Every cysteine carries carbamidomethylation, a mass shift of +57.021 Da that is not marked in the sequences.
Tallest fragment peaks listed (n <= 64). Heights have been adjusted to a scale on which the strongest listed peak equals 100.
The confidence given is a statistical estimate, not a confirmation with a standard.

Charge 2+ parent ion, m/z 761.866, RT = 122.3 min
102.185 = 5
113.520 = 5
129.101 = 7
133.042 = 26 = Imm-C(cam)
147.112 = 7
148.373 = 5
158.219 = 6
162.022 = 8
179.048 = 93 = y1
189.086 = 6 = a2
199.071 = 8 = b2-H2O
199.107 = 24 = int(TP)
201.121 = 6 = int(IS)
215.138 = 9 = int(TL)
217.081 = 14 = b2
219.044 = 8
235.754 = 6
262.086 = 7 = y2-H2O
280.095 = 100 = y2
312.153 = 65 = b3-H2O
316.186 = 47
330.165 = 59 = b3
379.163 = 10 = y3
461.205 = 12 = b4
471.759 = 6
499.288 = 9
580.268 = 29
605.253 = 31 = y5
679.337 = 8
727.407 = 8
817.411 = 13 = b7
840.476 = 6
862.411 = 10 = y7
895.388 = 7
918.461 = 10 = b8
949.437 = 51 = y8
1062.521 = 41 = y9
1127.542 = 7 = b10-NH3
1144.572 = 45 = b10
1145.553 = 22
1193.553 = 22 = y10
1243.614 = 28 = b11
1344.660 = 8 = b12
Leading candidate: DTLMISRTPEVTC
Confidence: 0.99
PTMs: only the fixed ones
Molecular formula: C62H107N17O23S2
Calculated mass: 1521.7167 Da
Precursor neutral mass: 1521.717 Da

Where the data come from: Species: Homo sapiens. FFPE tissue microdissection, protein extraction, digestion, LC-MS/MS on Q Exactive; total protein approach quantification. Recorded for this sample: material: colorectal tissue, microdissected cells (FFPE); clinical group: normal mucosa. The fragments were produced by HCD.